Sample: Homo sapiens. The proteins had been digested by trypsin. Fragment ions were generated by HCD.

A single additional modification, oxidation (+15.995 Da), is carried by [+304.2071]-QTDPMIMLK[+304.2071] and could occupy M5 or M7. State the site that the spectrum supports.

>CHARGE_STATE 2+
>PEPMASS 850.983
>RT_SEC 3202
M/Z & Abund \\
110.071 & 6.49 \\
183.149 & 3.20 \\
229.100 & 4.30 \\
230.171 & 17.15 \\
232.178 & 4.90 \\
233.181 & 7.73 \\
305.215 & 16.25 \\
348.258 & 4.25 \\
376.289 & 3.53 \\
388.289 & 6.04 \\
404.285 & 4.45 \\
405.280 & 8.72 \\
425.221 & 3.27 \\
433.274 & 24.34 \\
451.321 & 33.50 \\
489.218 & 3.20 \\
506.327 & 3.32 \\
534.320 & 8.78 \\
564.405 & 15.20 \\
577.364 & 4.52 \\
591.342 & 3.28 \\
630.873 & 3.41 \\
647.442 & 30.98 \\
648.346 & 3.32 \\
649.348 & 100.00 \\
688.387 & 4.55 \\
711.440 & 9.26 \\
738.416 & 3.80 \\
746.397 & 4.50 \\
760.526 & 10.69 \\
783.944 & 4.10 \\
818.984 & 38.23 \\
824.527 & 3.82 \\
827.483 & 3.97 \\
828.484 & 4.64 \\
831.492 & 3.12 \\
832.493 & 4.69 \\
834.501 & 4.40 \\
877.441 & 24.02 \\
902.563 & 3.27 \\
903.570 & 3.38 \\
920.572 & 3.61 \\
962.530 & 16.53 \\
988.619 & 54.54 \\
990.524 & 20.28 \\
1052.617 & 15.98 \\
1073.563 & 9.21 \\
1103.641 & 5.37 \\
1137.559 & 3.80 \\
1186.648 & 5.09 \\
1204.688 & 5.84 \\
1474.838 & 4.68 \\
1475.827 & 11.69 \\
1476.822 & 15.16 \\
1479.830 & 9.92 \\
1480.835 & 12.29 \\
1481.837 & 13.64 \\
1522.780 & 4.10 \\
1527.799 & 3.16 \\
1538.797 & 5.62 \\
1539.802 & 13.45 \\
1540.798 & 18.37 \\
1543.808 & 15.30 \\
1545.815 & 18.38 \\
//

y3 at 711.440, b5 at 877.441 and b6 at 990.524: consistent with M7, not with M5. Answer: M7 ([+304.2071]-QTDPMIM[+15.9949]LK[+304.2071]).

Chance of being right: 99%
Labelled peaks: 305.215 cleaved tag, 405.280 a1, 433.274 b1, 451.321 y1, 489.218 internal PMIM[+15.9949], 506.327 a2, 534.320 b2, 564.405 y2, 647.442 y3-CH4SO, 649.348 b3, 711.440 y3, 746.397 b4, 760.526 y4-CH4SO, 818.984 parent-CH4SO 2+, 824.527 y4, 877.441 b5, 962.530 a6, 988.619 y6-CH4SO, 990.524 b6, 1052.617 y6, 1073.563 b7-CH4SO, 1103.641 y7-CH4SO, 1137.559 b7, 1186.648 b8-CH4SO, 1204.688 y8-CH4SO